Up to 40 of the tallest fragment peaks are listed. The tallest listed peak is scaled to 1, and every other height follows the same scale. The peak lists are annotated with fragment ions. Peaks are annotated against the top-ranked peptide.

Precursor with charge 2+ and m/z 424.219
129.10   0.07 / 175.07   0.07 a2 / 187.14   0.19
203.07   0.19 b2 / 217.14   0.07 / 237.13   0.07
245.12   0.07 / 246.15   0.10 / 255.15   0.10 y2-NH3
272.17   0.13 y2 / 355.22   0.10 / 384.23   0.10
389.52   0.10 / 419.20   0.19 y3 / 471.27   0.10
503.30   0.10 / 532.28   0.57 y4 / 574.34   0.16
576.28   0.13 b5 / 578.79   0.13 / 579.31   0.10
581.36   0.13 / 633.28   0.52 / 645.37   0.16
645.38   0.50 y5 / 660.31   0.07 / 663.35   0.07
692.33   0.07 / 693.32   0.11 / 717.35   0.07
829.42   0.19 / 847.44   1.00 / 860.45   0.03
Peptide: SDLLM[Oxidation]PR, 98%
Modifications: oxidation on M5 | Monoisotopic mass: 846.4269 Da | Explained intensity: 33% | Cleavages seen: 4 of 6 | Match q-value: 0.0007 | Precursor neutral mass: 846.423 Da | Residues the ladder does not order: S1-D2, P6-R7

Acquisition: Protease used: trypsin.